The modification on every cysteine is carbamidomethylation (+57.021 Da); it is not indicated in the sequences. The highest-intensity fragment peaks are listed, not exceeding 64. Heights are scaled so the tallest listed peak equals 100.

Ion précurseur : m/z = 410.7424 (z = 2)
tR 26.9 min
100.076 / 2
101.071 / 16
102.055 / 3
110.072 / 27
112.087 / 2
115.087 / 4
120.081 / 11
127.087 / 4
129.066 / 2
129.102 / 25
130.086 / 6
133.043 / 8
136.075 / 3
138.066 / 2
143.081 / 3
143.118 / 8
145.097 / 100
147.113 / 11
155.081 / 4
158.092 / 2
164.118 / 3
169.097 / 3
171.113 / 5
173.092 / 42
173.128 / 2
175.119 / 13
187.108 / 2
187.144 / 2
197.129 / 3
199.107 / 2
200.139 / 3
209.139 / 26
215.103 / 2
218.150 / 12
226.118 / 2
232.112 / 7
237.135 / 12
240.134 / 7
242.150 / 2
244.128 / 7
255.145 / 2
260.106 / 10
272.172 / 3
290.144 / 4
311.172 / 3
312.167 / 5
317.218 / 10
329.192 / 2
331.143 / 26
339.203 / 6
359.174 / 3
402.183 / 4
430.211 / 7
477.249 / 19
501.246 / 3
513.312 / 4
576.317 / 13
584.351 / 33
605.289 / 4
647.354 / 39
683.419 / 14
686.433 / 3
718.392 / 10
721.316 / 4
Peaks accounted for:
175.12: y1
272.17: y2
329.19: y3
513.31: y5
584.35: y6
683.42: y7
237.14: b2
158.09: y1-NH3
255.15: y2-NH3
312.17: y3-NH3
209.14: a2
242.15: int VAA
339.20: int AIGP
110.07: imm(H)
112.09: imm(R-NH3)
Rank 1: HVAAIGPR
Confidence: 99%
Theoretical neutral mass: 819.4715 Da
Intensity explained: 24%
Backbone bonds with an ion: 6 of 7
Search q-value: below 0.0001
Residues the ladder does not order: A4-I5

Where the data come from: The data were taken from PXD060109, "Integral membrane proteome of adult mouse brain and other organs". The biological material was derived from Mus musculus. Conditions of this sample: genotype: wild type; material: forebrain; extract: integral membrane fraction (carbonate-extracted); time: adult. The sample was digested using trypsin.